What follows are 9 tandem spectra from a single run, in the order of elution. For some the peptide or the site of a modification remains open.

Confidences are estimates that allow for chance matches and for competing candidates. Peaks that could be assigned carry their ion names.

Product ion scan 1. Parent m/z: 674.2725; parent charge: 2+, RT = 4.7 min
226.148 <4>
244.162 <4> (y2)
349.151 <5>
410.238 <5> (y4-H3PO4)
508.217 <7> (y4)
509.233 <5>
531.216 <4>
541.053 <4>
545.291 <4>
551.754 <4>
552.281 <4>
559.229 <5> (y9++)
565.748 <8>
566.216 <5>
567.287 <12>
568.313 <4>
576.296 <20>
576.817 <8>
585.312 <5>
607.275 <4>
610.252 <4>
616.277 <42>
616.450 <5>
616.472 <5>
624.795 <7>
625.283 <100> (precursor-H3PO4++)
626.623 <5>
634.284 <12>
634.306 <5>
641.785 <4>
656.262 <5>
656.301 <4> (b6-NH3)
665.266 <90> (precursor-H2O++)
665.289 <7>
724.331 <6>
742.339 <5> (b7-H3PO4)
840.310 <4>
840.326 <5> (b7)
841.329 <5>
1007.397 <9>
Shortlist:
1) ETGQTRS[Phospho]PS[Phospho]PK	0.75
2) ETGQT[Phospho]RSPS[Phospho]PK	0.10
Localization is not certain.
Precursor neutral mass: 1346.530 Da

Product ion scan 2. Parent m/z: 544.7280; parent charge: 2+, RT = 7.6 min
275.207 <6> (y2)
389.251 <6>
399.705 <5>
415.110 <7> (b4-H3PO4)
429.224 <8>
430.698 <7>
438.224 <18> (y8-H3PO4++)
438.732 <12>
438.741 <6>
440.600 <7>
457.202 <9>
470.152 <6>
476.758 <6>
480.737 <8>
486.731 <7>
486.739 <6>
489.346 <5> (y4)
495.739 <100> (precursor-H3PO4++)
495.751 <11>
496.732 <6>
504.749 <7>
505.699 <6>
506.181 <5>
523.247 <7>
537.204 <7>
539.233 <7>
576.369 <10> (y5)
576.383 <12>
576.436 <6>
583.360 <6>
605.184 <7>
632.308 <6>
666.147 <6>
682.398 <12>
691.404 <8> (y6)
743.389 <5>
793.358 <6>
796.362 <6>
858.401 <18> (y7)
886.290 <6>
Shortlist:
1) DDS[Phospho]DSTLKK	0.98
Modifications: phosphorylation on S3; Precursor neutral mass: 1087.441 Da

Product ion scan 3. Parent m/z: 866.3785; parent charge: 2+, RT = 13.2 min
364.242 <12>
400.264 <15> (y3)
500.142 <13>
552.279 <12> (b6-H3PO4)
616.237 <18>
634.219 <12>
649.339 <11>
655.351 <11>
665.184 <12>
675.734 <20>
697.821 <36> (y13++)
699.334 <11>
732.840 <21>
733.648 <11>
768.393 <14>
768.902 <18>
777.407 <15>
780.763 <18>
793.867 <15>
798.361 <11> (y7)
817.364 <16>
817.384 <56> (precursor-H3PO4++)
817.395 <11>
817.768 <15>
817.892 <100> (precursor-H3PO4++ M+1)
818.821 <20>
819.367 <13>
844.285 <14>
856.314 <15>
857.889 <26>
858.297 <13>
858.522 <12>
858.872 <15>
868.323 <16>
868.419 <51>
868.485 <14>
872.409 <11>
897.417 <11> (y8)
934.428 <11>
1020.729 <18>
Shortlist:
1) VAS[Phospho]PSQGQVGSSS[Phospho]PKR	0.70
2) VAS[Phospho]PSQGQVGS[Phospho]SSPKR	0.10
3) VAS[Phospho]PSQGQVGSS[Phospho]SPKR	0.10
Localization is not certain.
Precursor neutral mass: 1730.742 Da

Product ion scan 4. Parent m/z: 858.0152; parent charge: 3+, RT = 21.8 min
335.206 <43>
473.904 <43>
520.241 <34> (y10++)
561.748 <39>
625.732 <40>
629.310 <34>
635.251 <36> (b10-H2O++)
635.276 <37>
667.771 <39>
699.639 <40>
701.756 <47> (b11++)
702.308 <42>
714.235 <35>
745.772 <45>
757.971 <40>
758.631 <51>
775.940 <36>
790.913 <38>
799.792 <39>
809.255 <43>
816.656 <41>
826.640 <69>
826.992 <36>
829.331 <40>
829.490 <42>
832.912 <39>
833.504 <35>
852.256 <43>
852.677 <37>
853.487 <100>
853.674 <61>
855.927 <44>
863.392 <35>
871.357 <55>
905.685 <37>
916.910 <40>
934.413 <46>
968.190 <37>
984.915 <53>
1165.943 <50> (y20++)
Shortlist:
1) IQNTDDNDKY[Phospho]DMSFNQNSASGK	0.50
Precursor neutral mass: 2571.024 Da

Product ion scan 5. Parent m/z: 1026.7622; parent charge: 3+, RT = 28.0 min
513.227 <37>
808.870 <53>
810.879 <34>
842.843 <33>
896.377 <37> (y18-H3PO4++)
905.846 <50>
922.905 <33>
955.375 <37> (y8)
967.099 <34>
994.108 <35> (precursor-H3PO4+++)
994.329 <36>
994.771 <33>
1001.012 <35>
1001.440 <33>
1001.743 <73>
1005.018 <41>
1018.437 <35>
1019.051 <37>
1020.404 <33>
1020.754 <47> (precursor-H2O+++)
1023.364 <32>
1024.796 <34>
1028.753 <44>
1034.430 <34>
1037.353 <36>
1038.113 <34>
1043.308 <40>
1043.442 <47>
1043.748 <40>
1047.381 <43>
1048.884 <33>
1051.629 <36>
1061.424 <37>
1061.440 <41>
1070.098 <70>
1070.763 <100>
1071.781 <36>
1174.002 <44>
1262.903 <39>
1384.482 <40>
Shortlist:
1) LSHEDDHILEDAGSSDISSDAAC[Carbamidomethyl]T[Phospho]NPNK	0.50
Precursor neutral mass: 3077.265 Da

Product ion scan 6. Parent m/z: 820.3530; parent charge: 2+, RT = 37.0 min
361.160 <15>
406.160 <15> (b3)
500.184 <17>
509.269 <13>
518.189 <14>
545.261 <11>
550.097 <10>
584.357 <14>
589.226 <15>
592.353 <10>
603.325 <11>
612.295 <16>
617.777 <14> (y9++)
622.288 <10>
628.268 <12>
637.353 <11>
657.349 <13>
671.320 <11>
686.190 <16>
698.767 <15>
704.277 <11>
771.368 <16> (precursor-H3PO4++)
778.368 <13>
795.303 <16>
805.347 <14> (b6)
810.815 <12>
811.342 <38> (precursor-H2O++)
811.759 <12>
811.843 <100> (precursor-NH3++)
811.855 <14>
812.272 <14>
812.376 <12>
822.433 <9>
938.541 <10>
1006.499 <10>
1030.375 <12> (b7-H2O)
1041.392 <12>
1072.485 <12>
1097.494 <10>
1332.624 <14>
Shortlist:
1) EEFYVHY[Phospho]VGFNR	0.60
Precursor neutral mass: 1638.691 Da

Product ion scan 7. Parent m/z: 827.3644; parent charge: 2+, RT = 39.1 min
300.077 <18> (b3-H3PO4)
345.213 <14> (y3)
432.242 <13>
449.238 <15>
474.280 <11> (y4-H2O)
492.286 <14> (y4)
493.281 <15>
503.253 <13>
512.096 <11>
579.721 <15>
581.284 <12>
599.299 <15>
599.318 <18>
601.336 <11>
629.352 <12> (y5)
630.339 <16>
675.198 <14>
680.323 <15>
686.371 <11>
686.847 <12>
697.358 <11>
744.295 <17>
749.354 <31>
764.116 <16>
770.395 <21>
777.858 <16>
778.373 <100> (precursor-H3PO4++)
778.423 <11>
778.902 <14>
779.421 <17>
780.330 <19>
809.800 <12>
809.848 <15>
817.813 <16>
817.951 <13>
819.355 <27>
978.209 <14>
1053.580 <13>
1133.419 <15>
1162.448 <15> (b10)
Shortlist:
1) S[Phospho]DDGTQDLLHFPTK	0.85
2) SDDGT[Phospho]QDLLHFPTK	0.05
Localization is not certain.
Modifications: phosphorylation on S1; Precursor neutral mass: 1652.714 Da

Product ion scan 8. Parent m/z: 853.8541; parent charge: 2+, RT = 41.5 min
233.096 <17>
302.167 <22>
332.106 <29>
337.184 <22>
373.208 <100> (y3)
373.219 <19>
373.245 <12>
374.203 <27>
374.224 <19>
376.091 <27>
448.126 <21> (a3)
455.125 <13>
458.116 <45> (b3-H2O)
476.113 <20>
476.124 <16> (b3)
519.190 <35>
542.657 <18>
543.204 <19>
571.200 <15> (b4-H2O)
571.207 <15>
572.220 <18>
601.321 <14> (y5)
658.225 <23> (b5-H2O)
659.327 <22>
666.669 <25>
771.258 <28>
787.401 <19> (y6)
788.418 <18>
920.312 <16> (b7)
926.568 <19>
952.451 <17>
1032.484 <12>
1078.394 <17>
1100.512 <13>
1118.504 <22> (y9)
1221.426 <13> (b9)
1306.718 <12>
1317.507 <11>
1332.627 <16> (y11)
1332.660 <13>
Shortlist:
1) Y[Phospho]MTISDEWDIPEK	0.99
Modifications: phosphorylation on Y1; Precursor neutral mass: 1705.694 Da

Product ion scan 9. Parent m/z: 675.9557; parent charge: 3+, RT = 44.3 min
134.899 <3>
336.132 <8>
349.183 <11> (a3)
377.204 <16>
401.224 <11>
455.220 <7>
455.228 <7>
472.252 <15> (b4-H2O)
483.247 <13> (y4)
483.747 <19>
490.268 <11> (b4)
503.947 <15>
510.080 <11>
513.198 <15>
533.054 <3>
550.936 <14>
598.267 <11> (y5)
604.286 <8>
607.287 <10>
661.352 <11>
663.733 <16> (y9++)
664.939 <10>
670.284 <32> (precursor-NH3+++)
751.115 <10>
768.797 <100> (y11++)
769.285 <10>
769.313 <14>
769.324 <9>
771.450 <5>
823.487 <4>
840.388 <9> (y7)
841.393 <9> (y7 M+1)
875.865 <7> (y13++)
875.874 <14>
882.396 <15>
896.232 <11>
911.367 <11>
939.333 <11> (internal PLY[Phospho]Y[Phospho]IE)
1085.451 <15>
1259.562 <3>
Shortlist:
1) FQTIPLY[Phospho]Y[Phospho]IEDHNGR	0.90
Modifications: phosphorylation on Y7 and phosphorylation on Y8; Precursor neutral mass: 2024.845 Da

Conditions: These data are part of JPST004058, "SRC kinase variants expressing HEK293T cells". The material is from Homo sapiens. Conditions of this sample: strain: HEK293T; material: cell lysate; extract: TiO2 phosphopeptide enrichment. Peptides were produced with trypsin as the protease.